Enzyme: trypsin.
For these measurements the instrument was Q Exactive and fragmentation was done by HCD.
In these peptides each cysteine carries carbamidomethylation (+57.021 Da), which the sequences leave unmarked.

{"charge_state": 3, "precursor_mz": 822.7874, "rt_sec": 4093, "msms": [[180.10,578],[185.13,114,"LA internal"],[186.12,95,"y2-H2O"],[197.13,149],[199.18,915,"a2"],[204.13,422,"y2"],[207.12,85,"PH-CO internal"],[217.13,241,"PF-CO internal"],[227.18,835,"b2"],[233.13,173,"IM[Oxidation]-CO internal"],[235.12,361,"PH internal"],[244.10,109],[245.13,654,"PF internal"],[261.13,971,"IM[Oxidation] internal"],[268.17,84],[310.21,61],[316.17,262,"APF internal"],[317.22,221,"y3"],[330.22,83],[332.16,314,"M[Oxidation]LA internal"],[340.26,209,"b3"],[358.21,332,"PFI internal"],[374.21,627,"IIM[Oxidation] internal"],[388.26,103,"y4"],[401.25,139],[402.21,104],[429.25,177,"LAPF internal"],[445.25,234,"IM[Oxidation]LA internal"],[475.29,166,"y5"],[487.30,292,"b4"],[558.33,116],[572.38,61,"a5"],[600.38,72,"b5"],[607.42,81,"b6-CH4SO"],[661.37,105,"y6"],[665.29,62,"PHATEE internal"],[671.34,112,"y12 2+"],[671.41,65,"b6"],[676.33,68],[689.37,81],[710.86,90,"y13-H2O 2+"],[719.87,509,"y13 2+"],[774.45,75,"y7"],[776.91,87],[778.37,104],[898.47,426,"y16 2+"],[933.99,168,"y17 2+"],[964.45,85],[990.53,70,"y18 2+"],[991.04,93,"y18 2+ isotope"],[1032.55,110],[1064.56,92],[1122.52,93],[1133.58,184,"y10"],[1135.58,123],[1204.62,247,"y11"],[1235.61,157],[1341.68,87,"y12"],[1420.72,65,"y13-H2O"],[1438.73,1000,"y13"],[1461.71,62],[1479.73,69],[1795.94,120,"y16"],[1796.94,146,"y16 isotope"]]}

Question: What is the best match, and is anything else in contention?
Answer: LIIM[Oxidation]LAPFIPHATEELWSAIGK
How sure: 99%

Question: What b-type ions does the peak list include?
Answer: b2, b3, b4, b5 and b6.

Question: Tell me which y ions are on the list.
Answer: y2, y3, y4, y5, y6, y7, y10, y11, y12, y13, y16, y17 and y18.